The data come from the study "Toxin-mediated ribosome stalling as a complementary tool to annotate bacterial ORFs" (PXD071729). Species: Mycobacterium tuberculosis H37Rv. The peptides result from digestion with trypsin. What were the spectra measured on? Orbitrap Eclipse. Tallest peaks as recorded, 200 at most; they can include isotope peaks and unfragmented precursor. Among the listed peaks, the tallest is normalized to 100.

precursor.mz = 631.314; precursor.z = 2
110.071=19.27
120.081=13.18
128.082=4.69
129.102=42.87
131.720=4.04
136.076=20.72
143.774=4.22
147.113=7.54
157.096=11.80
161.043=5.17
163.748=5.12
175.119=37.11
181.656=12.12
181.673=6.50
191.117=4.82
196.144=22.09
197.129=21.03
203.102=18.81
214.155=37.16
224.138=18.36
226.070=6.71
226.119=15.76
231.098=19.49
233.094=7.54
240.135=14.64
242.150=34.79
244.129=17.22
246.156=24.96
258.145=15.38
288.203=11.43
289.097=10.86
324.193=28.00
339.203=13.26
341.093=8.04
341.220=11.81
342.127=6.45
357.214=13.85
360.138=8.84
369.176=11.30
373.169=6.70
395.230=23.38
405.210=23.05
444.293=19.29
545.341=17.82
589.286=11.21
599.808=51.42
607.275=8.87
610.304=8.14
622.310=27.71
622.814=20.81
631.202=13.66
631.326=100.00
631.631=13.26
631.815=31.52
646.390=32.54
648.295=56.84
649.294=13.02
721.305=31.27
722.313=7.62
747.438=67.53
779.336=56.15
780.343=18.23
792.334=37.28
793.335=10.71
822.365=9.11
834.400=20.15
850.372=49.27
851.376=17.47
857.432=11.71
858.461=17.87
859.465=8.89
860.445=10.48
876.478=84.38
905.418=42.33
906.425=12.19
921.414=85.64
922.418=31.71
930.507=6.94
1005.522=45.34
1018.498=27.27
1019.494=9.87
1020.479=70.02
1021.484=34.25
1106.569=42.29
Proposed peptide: QLVAAMGADTER - 99%
Modifications: none
Share of listed intensity explained: 36%
Bonds covered: 7 of 11
Protein match: Riboflavin biosynthesis protein (ribF, I6X5C9)
Position in protein: 312-323
Observed mass: 1260.613 Da
Order taken from the database: Q1-L2, G7-D9, T10-E11
Ion assignments:
y1: 175.119
a2: 214.155
b2-H2O: 224.138
b2: 242.150
b3-NH3: 324.193
b3: 341.220
b4-NH3: 395.230
y3: 405.210
precursor-H2O²⁺: 622.310
precursor-H2O²⁺ 13C: 622.814
y6: 648.295
y6 13C: 649.294
y7: 779.336
y7 13C: 780.343
y8: 850.372
y8 13C: 851.376
y9: 921.414
y9 13C: 922.418
y10: 1020.479
y10 13C: 1021.484
Likely also present: GVTEETTTGVLR, 2+, precursor 631.83. Ions: b2 157.096, b3 258.145, y2 288.203, y4 444.293, y5 545.341, y6 646.390, y7 747.438, y8 876.478, y9 1005.522, y10 1106.569